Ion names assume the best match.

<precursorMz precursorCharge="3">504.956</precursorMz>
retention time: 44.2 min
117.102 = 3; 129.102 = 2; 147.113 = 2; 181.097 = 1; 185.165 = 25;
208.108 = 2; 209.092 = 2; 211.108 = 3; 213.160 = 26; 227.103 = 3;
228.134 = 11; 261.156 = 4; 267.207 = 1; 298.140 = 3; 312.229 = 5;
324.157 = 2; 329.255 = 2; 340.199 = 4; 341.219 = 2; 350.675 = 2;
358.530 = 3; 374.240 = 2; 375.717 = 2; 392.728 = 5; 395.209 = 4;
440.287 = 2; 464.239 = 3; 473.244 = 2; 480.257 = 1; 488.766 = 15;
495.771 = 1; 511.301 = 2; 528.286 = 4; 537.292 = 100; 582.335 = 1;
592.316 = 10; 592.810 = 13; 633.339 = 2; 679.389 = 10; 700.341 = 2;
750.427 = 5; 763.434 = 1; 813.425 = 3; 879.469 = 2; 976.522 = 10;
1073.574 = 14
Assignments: 147.11 is y1; 261.16 is y2; 374.24 is y3; 511.30 is y4; 582.34 is y5; 679.39 is y6; 340.20 is y6^2; 750.43 is y7; 375.72 is y7^2; 879.47 is y8; 976.52 is y9; 488.77 is y9^2; 1073.57 is y10; 537.29 is y10^2; 213.16 is b2; 312.23 is b3; 440.29 is b4; 763.43 is b7; 129.10 is y1-18; 480.26 is y9-17^2; 528.29 is y10-18^2; 592.32 is y11-18^2; 592.81 is y11-17^2; 185.17 is a2; 209.09 is int(PE-18); 227.10 is int(PE); 228.13 is int(VQ); 298.14 is int(PEA); 324.16 is int(PPE); 341.22 is int(LVQ)
Candidate sequences:
1. VLVQPPEAPAHLNK (99%)
Modifications: none; Formula: C69H113N19O19; Theoretical neutral mass: 1511.8460 Da; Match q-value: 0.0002; Stretches of unproven order: V1-L2

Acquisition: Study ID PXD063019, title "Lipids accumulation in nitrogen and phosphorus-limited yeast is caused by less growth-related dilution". Species listed for the study: Yarrowia lipolytica and Rhodotorula toruloides. Experimental condition: strain: IFO0880; material: cells; method: label-free data-dependent acquisition, Orbitrap Fusion Lumos. The sample was digested using trypsin. Fragmented by HCD.